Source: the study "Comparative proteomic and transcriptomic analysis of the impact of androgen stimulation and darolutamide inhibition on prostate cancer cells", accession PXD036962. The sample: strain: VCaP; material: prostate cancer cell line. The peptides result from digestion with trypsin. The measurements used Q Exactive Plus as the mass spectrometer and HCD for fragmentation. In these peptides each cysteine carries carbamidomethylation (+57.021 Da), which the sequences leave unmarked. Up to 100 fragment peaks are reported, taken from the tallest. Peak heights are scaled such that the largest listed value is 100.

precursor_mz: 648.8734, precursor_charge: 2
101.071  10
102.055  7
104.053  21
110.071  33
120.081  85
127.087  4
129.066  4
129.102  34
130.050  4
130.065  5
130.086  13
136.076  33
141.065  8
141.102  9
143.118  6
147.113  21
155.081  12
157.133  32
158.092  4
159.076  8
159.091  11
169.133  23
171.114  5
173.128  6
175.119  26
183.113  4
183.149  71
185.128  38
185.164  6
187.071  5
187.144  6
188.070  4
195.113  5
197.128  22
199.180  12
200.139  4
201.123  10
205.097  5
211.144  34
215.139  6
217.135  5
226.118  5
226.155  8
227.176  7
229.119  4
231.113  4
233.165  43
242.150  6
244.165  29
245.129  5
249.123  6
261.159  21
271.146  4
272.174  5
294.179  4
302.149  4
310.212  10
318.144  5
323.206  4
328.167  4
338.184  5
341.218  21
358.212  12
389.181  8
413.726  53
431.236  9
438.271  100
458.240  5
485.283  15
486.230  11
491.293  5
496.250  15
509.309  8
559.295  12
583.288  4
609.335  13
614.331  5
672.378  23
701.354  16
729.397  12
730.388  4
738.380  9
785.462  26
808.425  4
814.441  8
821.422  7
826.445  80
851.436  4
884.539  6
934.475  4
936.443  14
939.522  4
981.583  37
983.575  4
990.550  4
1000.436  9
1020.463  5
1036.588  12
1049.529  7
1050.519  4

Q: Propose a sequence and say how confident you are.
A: LFPLPGYAPPPK
P(correct): 99%
Runners-up: n/a

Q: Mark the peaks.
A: y1 +K 147.113, y2 +P 244.165, y3 +P 341.218, y4 +P 438.271, y5 +A 509.309, y7 +GY 729.397, y8 +P 826.445, y8 2+ 413.726, y9 +L 939.522, y10 +P 1036.588, b2 +LF 261.159, b3 +P 358.212, y1-H2O 129.102, y1-NH3 130.086, y2-H2O 226.155, y3-H2O 323.206, a2 233.165, internal PGY 318.144, internal PGYA 389.181, internal PGYAPP 583.288, imm F 120.081, imm Y 136.076